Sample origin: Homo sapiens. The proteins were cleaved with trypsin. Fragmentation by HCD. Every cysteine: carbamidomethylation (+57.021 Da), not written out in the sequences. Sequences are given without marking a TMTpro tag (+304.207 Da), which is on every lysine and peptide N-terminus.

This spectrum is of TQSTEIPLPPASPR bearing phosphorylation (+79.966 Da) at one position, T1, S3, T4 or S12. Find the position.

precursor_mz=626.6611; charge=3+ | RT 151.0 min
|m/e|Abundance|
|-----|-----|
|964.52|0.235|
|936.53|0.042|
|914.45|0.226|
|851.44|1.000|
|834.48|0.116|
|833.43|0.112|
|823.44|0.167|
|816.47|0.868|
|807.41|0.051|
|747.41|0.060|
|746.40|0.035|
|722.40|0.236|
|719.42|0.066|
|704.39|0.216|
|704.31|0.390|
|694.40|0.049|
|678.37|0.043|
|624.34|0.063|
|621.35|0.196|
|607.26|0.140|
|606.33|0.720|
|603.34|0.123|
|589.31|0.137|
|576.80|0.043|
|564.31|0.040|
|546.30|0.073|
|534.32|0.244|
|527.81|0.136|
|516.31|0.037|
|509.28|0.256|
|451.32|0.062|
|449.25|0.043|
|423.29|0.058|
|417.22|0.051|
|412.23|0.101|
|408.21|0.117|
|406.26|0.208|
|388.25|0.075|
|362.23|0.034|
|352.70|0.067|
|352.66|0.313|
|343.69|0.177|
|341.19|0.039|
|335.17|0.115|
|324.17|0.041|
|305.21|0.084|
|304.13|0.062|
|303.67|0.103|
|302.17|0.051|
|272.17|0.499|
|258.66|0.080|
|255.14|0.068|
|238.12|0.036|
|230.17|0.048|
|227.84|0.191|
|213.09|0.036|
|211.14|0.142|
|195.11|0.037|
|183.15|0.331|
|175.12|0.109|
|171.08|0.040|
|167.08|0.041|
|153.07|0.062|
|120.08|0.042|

It is on S12, making the peptide TQSTEIPLPPAS(+79.97)PR. Checked against y6++ at 352.66, y6 at 704.31 and b5 at 851.44: S12 fits, no fit for T4. The ion evidence from y6++ at 352.66, y6 at 704.31 and b5 at 851.44 matches a modified S12 and not a modification on S3. Supporting ion data: y6++ at 352.66, y6 at 704.31 and b5 at 851.44. Fit: S12, not T1.

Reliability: very high, 99%
Labelled peaks: y1 = 175.12; y2 = 272.17; y5 = 607.26; y5++ = 304.13; y6 = 704.31; y6++ = 352.66; y8 = 914.45; b1 = 406.26; b2 = 534.32; b3 = 621.35; b4 = 722.40; b5 = 851.44; b6 = 964.52; y2-NH3 = 255.14; y3-H3PO4 = 341.19; y4-H3PO4 = 412.23; y5-H3PO4 = 509.28; y6-H3PO4 = 606.33; y6-H3PO4++ = 303.67; y7-H3PO4 = 719.42; y8-H3PO4 = 816.47; b2-H2O = 516.31; b3-H2O = 603.34; b4-H2O = 704.39; b5-H2O = 833.43; a4 = 694.40; a5 = 823.44; a6 = 936.53; internal-IP-CO = 183.15; internal-PP = 195.11; internal-IP = 211.14; tag ion = 305.21